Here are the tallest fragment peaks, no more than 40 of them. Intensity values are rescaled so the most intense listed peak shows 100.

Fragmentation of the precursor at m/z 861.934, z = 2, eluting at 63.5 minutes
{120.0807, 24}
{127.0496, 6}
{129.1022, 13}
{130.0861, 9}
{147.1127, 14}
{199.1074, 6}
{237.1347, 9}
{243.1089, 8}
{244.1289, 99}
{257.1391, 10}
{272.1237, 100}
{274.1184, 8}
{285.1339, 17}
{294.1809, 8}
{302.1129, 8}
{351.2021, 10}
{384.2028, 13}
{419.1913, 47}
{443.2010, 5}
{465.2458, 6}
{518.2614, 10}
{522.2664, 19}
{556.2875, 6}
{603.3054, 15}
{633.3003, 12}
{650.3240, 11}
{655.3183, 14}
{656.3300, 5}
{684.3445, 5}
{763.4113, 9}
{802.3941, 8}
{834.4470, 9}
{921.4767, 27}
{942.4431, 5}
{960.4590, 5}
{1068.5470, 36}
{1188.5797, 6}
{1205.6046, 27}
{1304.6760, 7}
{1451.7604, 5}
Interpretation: [Carbamidomethyl]-DVFVHFSAIQGNGFK
Certainty: 75%
Neutral mass: 1721.853 Da
Explained peaks: 120.0807: imm(F) | 129.1022: y1-H2O | 130.0861: y1-NH3 | 147.1127: y1 | 237.1347: internal VH | 244.1289: a2 | 257.1391: internal HF-CO | 272.1237: b2 | 285.1339: internal HF | 294.1809: y2 | 351.2021: y3 | 384.2028: internal FVH | 419.1913: b3 | 443.2010: internal HFSA | 465.2458: y4 | 518.2614: b4 | 522.2664: y5 | 603.3054: y11²⁺ | 633.3003: y6-NH3 | 650.3240: y6 | 655.3183: b5 | 763.4113: y7 | 802.3941: b6 | 834.4470: y8 | 921.4767: y9 | 942.4431: b8-H2O | 960.4590: b8 | 1068.5470: y10 | 1188.5797: y11-NH3 | 1205.6046: y11 | 1304.6760: y12

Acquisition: Biological source: Escherichia coli. The peptides come from proteins digested with trypsin. The spectra come from Q Exactive, and fragmentation was by HCD.